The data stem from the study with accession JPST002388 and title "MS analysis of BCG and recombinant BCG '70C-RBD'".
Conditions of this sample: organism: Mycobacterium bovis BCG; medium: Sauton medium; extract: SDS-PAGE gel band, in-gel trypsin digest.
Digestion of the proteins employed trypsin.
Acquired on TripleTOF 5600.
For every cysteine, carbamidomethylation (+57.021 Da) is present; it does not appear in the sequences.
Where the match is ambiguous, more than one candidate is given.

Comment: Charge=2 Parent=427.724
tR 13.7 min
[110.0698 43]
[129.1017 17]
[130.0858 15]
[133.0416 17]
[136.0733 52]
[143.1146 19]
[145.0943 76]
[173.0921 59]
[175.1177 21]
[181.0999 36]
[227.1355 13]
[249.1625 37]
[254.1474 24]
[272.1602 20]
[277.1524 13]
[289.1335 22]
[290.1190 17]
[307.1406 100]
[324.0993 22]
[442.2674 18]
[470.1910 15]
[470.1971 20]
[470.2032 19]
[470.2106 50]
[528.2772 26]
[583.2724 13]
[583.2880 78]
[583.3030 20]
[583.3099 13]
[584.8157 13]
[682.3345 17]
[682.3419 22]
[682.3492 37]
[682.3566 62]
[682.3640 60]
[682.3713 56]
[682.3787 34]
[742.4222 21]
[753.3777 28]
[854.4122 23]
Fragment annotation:
ion	m/z
y2	307.1406
y3	470.2032
y4	583.2880
y5	682.3566
b2	173.0921
b3	272.1602
y1-H2O	129.1017
y1-NH3	130.0858
y2-H2O	289.1335
y2-NH3	290.1190
b3-H2O	254.1474
a2	145.0943
LY internal	277.1524
YC internal	324.0993
immonium C(cam)	133.0416
immonium Y	136.0733
Top candidate: TAVLYCK 0.99
Modifications: only the fixed ones | Chemical formula: C38H63N9O11S | Calculated monoisotopic mass: 853.4368 Da | Share of listed intensity explained: 48% | Cleavages seen: 4 of 6 | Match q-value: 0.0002 | Measured neutral mass: 853.433 Da | Stretches of unproven order: T1-A2, C6-K7